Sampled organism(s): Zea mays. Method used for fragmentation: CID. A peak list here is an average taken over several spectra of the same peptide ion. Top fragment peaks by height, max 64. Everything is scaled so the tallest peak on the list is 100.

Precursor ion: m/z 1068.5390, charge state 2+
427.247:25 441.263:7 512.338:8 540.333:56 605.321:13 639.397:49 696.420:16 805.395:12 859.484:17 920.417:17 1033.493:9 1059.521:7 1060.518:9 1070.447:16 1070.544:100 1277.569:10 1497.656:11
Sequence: VLDVIVGYDELDAEATGAASK 0.90
Molecular formula: C93H150N22O35
Theoretical neutral mass: 2135.0634 Da
Share of listed intensity explained: 67%
Bond coverage: 9 of 20
Residues the ladder does not order: V1-V4, D9-E10, A13-E14, A15-K21
Explained peaks:
mz,ion
427.247,b4
441.263,internal-LDVI
512.338,a5
540.333,b5
605.321,y7
639.397,b6
696.420,b7
805.395,y9
859.484,b8
920.417,y10
1033.493,y11
1059.521,precursor-H2O^2+
1277.569,y13
1497.656,y15